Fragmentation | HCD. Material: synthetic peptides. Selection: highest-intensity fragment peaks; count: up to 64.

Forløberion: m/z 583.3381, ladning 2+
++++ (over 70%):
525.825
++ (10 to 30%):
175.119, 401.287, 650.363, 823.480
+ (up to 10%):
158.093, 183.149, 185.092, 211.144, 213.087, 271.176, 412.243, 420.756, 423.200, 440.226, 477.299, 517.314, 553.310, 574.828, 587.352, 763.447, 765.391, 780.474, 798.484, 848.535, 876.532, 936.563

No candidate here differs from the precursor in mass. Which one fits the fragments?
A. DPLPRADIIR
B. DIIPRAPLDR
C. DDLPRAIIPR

Answer: A

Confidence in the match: very high
Ions assigned:
m/z 175.119: y1
m/z 401.287: y3
m/z 587.352: y5
m/z 420.756: y7++
m/z 477.299: y8++
m/z 525.825: y9++
m/z 213.087: b2
m/z 650.363: b6
m/z 765.391: b7
m/z 158.093: y1-NH3
m/z 271.176: y2-NH3
m/z 823.480: y7-NH3
m/z 412.243: y7-NH3++
m/z 936.563: y8-NH3
m/z 517.314: y9-NH3++
m/z 185.092: a2
m/z 574.828: p-NH3++
m/z 183.149: int. PL-CO
m/z 211.144: int. PL
m/z 440.226: int. PRAD
m/z 553.310: int. PRADI